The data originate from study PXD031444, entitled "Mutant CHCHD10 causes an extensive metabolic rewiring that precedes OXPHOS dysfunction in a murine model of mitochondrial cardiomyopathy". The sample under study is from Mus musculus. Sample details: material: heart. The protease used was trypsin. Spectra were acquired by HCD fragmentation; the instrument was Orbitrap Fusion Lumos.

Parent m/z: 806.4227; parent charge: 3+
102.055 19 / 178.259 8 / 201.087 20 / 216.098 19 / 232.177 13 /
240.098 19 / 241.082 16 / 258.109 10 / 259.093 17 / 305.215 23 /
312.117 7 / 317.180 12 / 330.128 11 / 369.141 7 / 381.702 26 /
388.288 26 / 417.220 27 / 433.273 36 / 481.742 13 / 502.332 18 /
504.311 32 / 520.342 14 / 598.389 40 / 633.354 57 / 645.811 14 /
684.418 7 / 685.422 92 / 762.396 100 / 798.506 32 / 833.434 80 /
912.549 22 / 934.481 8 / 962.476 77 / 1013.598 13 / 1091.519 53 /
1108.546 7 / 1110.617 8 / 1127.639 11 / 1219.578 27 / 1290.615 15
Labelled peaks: imm. E (102.06), internal-AE (201.09), internal-NT (216.10), internal-EQ-H2O (240.10), internal-EE-H2O (241.08), internal-EQ (258.11), internal-EE (259.09), tag ion (305.22), internal-AEE (330.13), b1+ (433.27), internal-SK(tmtpro)-H2O (502.33), b2+ (504.31), internal-SK(tmtpro) (520.34), y2+ (598.39), b3+ (633.35), y3+ (685.42), b4+ (762.40), y4+ (798.51), b5+ (833.43), y5+ (912.55), a6+ (934.48), b6+ (962.48), y6+ (1013.60), b7+ (1091.52), y7-NH3+ (1110.62), y7+ (1127.64), b8+ (1219.58), b9+ (1290.62)
Hits:
1. (tmtpro)-QAEEAEEQANTNLSK(tmtpro)F, very strong
Chemical formula: C91[13C]14H167N23[15N]4O37
Share of listed intensity explained: 84%
Bond coverage: 14 of 15
Residues whose order the peaks leave open: K15-F16